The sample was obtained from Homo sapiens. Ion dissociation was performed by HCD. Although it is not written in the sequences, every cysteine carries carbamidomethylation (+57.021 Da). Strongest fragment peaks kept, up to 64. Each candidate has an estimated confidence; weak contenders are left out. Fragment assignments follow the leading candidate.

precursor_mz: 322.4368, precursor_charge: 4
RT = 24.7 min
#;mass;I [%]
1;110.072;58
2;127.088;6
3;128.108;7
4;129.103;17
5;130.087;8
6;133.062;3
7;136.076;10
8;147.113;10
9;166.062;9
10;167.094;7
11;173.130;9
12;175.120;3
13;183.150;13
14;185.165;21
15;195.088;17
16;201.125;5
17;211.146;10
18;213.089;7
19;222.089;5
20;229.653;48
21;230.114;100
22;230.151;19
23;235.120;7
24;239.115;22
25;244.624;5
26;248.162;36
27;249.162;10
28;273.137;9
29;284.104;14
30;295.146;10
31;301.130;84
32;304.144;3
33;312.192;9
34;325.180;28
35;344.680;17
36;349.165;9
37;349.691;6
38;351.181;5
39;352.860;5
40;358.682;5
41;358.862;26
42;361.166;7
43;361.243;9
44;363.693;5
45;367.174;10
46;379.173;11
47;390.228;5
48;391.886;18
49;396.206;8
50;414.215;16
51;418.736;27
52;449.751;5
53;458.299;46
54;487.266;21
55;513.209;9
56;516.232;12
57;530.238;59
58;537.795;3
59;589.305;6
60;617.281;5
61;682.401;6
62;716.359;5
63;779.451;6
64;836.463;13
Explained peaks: 147.113 (y1) | 248.162 (y2) | 361.243 (y3) | 458.299 (y4) | 229.653 (y4 2+) | 779.451 (y7) | 390.228 (y7 2+) | 836.463 (y8) | 418.736 (y8 2+) | 487.266 (y9 2+) | 325.180 (y9 3+) | 537.795 (y10 2+) | 358.862 (y10 3+) | 391.886 (y11 3+) | 129.103 (y1-H2O) | 130.087 (y1-NH3) | 230.151 (y2-H2O) | 185.165 (a2) | 167.094 (internal-HG-CO) | 173.130 (internal-VT-CO) | 183.150 (internal-PI-CO) | 195.088 (internal-HG) | 201.125 (internal-VT) | 211.146 (internal-PI) | 235.120 (internal-HP) | 239.115 (internal-TH) | 312.192 (internal-PIT) | 379.173 (internal-HGPS) | 110.072 (immonium H)
Candidates:
1. LVTHGPSHPITK (prob. 99%)
Calculated monoisotopic mass: 1285.7143 Da | Intensity explained: 52% | Protein match: Histone-lysine N-methyltransferase SMYD1 (SMYD1, Q8NB12) | Protein positions: 424-435 | Neutral mass: 1285.718 Da